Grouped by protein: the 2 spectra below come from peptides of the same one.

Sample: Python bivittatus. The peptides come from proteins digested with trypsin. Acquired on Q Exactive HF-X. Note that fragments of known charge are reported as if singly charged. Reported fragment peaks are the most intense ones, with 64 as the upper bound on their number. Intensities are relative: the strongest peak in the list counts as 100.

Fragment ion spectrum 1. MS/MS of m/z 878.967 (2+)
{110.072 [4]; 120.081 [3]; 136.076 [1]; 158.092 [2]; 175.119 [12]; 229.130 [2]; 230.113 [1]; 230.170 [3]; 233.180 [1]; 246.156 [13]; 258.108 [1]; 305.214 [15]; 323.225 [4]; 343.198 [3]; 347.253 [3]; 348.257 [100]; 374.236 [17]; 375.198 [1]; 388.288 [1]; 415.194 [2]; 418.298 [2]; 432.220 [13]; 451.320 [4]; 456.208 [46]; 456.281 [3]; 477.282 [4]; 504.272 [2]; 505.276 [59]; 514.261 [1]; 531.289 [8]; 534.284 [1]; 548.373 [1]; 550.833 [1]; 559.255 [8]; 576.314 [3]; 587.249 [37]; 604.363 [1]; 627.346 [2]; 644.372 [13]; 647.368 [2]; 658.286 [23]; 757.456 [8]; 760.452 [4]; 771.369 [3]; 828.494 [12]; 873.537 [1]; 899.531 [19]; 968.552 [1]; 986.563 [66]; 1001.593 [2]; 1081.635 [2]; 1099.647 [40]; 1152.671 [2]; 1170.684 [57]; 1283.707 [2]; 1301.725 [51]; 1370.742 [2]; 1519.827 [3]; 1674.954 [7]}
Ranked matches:
1. [+304.2071]-C[+47.9847]MALSAAILVGEAR	0.90
Marked peaks:
{110.072 [4] (?); 120.081 [3] (?); 136.076 [1] (?); 158.092 [2] (y(1)-NH3); 175.119 [12] (y(1)); 229.130 [2] (y(2)-NH3); 230.113 [1] (internal SAA); 230.170 [3] (?); 233.180 [1] (?); 246.156 [13] (y(2)); 258.108 [1] (internal GEA); 305.214 [15] (tag ion); 323.225 [4] (?); 343.198 [3] (internal ALSA); 347.253 [3] (?); 348.257 [100] (?); 374.236 [17] (?); 375.198 [1] (y(3)); 388.288 [1] (?); 415.194 [2] (y(4)-NH3); 418.298 [2] (?); 432.220 [13] (y(4)); 451.320 [4] (?); 456.208 [46] (b(1)); 456.281 [3] (?); 477.282 [4] (?); 504.272 [2] (?); 505.276 [59] (?); 514.261 [1] (y(5)-NH3); 531.289 [8] (y(5)); 534.284 [1] (?); 548.373 [1] (?); 550.833 [1] (?); 559.255 [8] (a(2)); 576.314 [3] (?); 587.249 [37] (b(2)); 604.363 [1] (?); 627.346 [2] (y(6)-NH3); 644.372 [13] (y(6)); 647.368 [2] (?); 658.286 [23] (b(3)); 757.456 [8] (y(7)); 760.452 [4] (?); 771.369 [3] (b(4)); 828.494 [12] (y(8)); 873.537 [1] (?); 899.531 [19] (y(9)); 968.552 [1] (y(10)-H2O); 986.563 [66] (y(10)); 1001.593 [2] (?); 1081.635 [2] (y(11)-H2O); 1099.647 [40] (y(11)); 1152.671 [2] (y(12)-H2O); 1170.684 [57] (y(12)); 1283.707 [2] (y(13)-H2O); 1301.725 [51] (y(13)); 1370.742 [2] (?); 1519.827 [3] (?); 1674.954 [7] (?)}

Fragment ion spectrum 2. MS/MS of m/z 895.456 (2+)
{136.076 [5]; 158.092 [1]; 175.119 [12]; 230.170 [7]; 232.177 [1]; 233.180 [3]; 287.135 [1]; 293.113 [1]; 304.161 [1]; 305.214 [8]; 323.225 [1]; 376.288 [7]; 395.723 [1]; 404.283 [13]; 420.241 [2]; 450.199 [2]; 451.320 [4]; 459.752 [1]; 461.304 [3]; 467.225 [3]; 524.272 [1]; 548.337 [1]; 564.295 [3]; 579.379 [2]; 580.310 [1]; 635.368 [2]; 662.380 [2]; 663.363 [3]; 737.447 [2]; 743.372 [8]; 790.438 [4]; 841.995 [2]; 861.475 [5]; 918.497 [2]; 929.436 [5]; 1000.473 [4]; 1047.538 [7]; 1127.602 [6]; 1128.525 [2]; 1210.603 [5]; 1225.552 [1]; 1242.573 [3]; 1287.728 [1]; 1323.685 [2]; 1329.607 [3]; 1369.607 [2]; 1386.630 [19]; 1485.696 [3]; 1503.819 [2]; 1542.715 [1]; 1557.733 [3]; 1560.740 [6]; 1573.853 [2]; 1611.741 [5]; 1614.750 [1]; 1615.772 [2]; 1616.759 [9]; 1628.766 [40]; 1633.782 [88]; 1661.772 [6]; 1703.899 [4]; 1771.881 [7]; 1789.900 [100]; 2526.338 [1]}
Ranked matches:
1. [+304.2071]-VGSNQAGEYIYER	0.99
Marked peaks:
{136.076 [5] (imm(Y)); 158.092 [1] (y(1)-NH3); 175.119 [12] (y(1)); 230.170 [7] (?); 232.177 [1] (?); 233.180 [3] (?); 287.135 [1] (y(2)-NH3); 293.113 [1] (?); 304.161 [1] (y(2)); 305.214 [8] (tag ion); 323.225 [1] (?); 376.288 [7] (a(1)); 395.723 [1] (?); 404.283 [13] (b(1)); 420.241 [2] (?); 450.199 [2] (y(3)-NH3); 451.320 [4] (?); 459.752 [1] (?); 461.304 [3] (b(2)); 467.225 [3] (y(3)); 524.272 [1] (?); 548.337 [1] (b(3)); 564.295 [3] (?); 579.379 [2] (?); 580.310 [1] (y(4)); 635.368 [2] (?); 662.380 [2] (b(4)); 663.363 [3] (?); 737.447 [2] (?); 743.372 [8] (y(5)); 790.438 [4] (b(5)); 841.995 [2] (?); 861.475 [5] (b(6)); 918.497 [2] (b(7)); 929.436 [5] (y(7)); 1000.473 [4] (y(8)); 1047.538 [7] (b(8)); 1127.602 [6] (?); 1128.525 [2] (y(9)); 1210.603 [5] (b(9)); 1225.552 [1] (y(10)-NH3); 1242.573 [3] (y(10)); 1287.728 [1] (?); 1323.685 [2] (b(10)); 1329.607 [3] (y(11)); 1369.607 [2] (y(12)-NH3); 1386.630 [19] (y(12)); 1485.696 [3] (?); 1503.819 [2] (?); 1542.715 [1] (?); 1557.733 [3] (?); 1560.740 [6] (?); 1573.853 [2] (?); 1611.741 [5] (?); 1614.750 [1] (?); 1615.772 [2] (?); 1616.759 [9] (?); 1628.766 [40] (?); 1633.782 [88] (?); 1661.772 [6] (?); 1703.899 [4] (?); 1771.881 [7] (?); 1789.900 [100] (precursor); 2526.338 [1] (?)}

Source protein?
Methylmalonate-semialdehyde/malonate-semialdehyde dehydrogenase [acylating], mitochondrial (ALDH6A1, A0A9F3VZN7).

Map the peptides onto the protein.
VGSNQAGEYIYER (262-274), CMALSAAILVGEAR (319-332).

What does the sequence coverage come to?
27 of 537 residues covered (5%).